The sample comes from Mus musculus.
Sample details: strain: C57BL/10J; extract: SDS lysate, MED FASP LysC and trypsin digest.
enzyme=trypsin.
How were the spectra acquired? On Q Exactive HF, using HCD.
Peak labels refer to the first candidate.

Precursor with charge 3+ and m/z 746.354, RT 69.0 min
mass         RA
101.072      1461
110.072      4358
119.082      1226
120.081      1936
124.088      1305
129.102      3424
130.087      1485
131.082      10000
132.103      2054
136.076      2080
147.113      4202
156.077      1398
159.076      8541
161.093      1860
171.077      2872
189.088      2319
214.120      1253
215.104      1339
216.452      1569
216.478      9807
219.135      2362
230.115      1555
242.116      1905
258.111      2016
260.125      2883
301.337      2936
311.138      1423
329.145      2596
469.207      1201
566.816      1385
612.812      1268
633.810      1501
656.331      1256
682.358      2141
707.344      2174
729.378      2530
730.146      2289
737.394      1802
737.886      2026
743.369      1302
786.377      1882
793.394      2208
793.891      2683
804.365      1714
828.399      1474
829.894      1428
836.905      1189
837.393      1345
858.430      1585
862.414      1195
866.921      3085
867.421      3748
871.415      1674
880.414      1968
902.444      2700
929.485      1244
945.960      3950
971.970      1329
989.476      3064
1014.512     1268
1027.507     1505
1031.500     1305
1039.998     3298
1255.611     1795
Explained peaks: y1 +L 132.10, y2 +S 219.14, y7 804.37, y9 +PL 1014.51, y12 +PGS 1255.61, y15^2 +SSR 793.39, y16^2 +F 866.92, y17^2 +A 902.44, y18^2 +S 945.96, y19^2 +S 989.48, y20^2 +T 1040.00, b2 +SA 159.08, b3 +T 260.13, y20-17^2 1031.50, b3-18 242.12, b4-18 329.15, a2 131.08, internal TS-28 161.09, internal TS-18 171.08, internal TS 189.09, Imm-H 110.07, Imm-F 120.08, y15^2+i 793.89, y16^2+i 867.42
Peptide call: SATSSAFSSRPGSPLHSMETSL - almost certain, 99%
Formula: C93H149N27O35S; Calculated mass: 2236.0430 Da; Explained intensity: 49%; Organism: Mus musculus; Neutral mass: 2236.040 Da; Residues the ladder does not order: S1-A2, S8-R10, P11-S13, P14-L15, H16-T20